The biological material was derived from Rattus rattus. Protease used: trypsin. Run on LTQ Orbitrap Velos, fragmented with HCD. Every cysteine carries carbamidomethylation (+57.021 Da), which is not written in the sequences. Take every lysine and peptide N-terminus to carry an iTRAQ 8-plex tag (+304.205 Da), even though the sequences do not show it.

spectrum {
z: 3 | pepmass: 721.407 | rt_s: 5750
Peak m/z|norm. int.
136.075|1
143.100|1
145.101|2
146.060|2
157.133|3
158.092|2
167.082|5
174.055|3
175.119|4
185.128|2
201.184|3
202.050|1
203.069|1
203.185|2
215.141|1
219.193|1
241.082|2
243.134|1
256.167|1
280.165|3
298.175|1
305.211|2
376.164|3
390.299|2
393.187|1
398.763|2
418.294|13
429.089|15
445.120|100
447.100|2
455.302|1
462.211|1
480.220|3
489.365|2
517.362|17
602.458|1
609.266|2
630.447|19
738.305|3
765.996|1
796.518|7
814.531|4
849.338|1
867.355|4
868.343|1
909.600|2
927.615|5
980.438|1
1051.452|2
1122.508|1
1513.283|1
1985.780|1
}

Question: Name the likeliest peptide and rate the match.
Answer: LVLPSLLAALEEESW(diox)R
ID confidence: strong
Also possible: none close

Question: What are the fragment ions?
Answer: 158.092: y1-NH3, 175.119: y1, 256.167: internal LAA, 280.165: internal LPS-H2O, 298.175: internal LPS, 305.211: whole tag, 376.164: y2-NH3, 390.299: a1, 393.187: y2, 418.294: b1, 462.211: y3-H2O, 480.220: y3, 489.365: a2, 517.362: b2, 602.458: a3, 609.266: y4, 630.447: b3, 738.305: y5, 796.518: b5-H2O, 814.531: b5, 849.338: y6-H2O, 867.355: y6, 909.600: b6-H2O, 927.615: b6, 980.438: y7, 1051.452: y8, 1122.508: y9

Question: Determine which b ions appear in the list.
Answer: b1, b2, b3, b5 and b6.

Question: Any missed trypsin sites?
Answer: No, none.

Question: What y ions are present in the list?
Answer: y1, y2, y3, y4, y5, y6, y7, y8 and y9.

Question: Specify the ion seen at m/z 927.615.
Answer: Ion b6 is the peak at m/z 927.615: the first 6 residues (LVLPSL), charge 1+.